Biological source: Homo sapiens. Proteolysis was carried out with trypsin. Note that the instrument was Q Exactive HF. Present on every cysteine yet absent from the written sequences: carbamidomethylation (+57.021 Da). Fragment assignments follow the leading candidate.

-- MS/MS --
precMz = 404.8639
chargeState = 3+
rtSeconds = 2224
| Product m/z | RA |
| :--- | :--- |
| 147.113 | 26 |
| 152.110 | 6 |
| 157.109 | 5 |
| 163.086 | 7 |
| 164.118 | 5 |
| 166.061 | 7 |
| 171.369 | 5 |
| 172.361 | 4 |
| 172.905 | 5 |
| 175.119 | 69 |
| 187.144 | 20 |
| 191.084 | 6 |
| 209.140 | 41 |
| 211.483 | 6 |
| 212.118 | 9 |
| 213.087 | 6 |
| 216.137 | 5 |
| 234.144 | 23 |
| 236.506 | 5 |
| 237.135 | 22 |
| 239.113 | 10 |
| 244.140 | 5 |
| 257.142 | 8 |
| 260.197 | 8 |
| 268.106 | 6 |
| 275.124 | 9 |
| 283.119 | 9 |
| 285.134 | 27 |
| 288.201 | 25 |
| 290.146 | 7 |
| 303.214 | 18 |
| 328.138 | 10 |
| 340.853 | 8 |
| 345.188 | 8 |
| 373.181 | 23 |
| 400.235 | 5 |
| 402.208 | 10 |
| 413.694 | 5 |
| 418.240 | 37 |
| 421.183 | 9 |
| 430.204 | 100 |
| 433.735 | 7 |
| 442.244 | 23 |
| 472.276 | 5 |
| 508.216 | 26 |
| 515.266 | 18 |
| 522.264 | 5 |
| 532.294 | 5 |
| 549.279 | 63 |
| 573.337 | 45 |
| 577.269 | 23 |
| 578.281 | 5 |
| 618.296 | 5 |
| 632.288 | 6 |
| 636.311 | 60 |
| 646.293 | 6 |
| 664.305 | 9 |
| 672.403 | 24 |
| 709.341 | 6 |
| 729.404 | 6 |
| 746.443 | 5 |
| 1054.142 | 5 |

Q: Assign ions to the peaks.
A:
ion	m/z
y(1) +K	147.113
y(2) +R	303.214
y(2)^2	152.110
y(3) +D	418.240
y(4) +M	549.279
y(5) +S	636.311
b(2) +RS	244.140
b(3) +E	373.181
b(4) +G	430.204
b(5) +F	577.269
b(6) +S	664.305
y(5)-H2O	618.296
b(6)-H2O	646.293
a(3)	345.188
a(4)	402.208

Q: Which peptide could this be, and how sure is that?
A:
- RSEGFSMDRK	0.99

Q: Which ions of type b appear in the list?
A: b2, b3, b4, b5 and b6.

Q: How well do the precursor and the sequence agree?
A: Error -1.5 ppm vs. calculated m/z 404.8645.

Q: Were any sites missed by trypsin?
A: Missed cleavage count: 2; located after R1 and R9.